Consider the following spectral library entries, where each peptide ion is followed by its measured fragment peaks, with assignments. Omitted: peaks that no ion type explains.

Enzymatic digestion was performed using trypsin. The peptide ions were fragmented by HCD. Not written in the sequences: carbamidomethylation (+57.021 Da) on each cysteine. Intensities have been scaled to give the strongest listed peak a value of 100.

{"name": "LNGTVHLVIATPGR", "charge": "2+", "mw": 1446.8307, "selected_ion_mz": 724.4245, "msms": [[110.072,55,"imm. H"],[175.119,28,"y1"],[200.141,7,"a2"],[223.156,15,"internal-HL-CO"],[228.134,19,"b2"],[237.136,7,"internal-VH"],[251.150,23,"internal-HL"],[255.110,11,"internal-NGT-H2O"],[273.121,6,"internal-NGT"],[285.156,13,"b3"],[312.167,32,"y3-NH3"],[329.193,34,"y3"],[350.219,15,"internal-VHL"],[368.193,21,"b4-H2O"],[386.205,12,"b4"],[395.207,9,"internal-GTVH"],[430.241,24,"y4"],[467.264,10,"b5-H2O"],[482.292,32,"y9++"],[483.263,6,"y5-H2O"],[501.278,39,"y5"],[594.337,17,"a6"],[605.306,8,"b6-NH3"],[610.865,8,"y12++"],[614.362,65,"y6"],[622.332,30,"b6"],[667.884,16,"y13++"],[707.418,12,"a7"],[713.431,100,"y7"],[715.915,15,"precursor-NH3++"],[735.415,25,"b7"],[826.516,83,"y8"],[834.484,19,"b8"],[963.573,75,"y9"],[1062.649,15,"y10"],[1220.713,10,"y12"]]}
Estimated probability: 99%